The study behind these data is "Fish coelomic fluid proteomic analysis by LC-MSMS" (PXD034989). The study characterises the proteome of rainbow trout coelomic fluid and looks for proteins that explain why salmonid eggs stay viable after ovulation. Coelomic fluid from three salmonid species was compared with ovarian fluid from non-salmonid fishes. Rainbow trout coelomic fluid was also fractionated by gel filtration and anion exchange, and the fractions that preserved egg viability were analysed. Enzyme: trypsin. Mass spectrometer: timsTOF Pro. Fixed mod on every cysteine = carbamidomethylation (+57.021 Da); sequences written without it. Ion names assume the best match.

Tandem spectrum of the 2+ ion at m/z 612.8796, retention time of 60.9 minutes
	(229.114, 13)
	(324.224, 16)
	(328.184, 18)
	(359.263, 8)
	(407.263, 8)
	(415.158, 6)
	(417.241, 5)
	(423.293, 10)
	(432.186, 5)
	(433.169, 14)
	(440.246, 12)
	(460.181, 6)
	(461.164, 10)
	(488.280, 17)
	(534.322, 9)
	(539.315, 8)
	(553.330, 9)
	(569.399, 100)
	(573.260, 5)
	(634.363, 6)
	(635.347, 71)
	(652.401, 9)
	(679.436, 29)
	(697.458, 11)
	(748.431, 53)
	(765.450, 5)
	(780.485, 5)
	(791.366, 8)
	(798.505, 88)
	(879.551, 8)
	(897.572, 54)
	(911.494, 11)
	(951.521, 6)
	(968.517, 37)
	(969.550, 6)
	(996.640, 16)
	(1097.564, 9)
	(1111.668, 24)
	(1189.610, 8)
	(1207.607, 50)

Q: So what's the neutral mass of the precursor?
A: Subtract 1.00728 from the m/z and multiply the result by 2: 1223.745 Da.

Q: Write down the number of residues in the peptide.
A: A total of 11 residues.

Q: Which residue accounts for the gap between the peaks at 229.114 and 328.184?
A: gap=99.070; residue=valine (V); residue mass=99.068

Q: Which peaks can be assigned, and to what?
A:
- 359.26: y3 +IVK
- 569.40: y5 +PL
- 697.46: y6 +Q
- 798.51: y7 +T
- 897.57: y8 +V
- 996.64: y9 +V
- 1111.67: y10 +D
- 229.11: b2 +ID
- 328.18: b3 +V
- 780.49: y7-H2O
- 879.55: y8-H2O
- 324.22: internal-PLI
- 423.29: internal-PLIV
- 440.25: internal-TQPL

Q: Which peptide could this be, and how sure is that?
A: IDVVTQPLIVK (confidence 99%)

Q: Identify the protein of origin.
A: Alpha-2-macroglobulin (LOC116038991, A0A8C9XC24, Sander lucioperca), residues 844 to 854.

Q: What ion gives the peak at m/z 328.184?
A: mz=328.184; ion=b3; description=the first 3 residues (IDV), charge 1+

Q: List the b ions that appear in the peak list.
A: b2 and b3.

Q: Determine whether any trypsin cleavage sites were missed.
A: None.